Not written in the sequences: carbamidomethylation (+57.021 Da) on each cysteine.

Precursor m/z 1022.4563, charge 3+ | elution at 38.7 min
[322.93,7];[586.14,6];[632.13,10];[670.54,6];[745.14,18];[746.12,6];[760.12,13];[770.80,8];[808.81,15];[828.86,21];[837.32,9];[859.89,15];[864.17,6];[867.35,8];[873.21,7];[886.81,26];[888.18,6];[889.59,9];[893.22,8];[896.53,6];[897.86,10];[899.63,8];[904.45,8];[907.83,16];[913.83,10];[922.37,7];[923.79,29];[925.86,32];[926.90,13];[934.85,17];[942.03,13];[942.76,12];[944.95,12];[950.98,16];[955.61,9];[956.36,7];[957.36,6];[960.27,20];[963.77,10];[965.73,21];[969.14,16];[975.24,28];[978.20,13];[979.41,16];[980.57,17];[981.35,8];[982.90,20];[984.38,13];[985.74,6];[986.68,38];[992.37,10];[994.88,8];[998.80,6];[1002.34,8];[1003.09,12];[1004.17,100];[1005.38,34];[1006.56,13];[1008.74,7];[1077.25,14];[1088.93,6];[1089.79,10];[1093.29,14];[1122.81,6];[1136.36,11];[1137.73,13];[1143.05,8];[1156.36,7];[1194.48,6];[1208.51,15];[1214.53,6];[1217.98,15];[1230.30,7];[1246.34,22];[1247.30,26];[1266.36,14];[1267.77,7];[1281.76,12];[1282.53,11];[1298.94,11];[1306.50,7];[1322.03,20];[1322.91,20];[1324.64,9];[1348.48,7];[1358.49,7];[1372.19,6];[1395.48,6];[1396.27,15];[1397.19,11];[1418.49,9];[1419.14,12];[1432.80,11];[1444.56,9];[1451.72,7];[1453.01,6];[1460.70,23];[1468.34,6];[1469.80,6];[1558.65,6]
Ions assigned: 760.12: y7, 960.27: y9 +AE, 808.81: y16++, 1418.49: y27++, 979.41: y28+++ +T, 893.22: b8, 1136.36: b10 +QD, 1088.93: b21++, 1217.98: b23++ +EQ(+0.98), 1281.76: b25++ +GA, 1396.27: b27++ +VE, 1358.49: y13-NH3, 1004.17: b9-NH3, 1008.74: b19-H2O++, 1246.34: b24++ or b11-H2O, 1247.30: y12 or b11-NH3
Proposed peptide: ETPWHGQGQDQGQGPSQESAAEQ(+0.98)GAVEKQ (uncertain, 60%) or ETPWHGQGQDQGQGPSQESAAEQGAVEKQ(+0.98) (outside chance, 30%)
These differ only in where the modification sits.

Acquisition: Cleavage enzyme: trypsin. Fragmentation was done with CID. Fragments were measured at unit resolution, so match them within 0.5 m/z.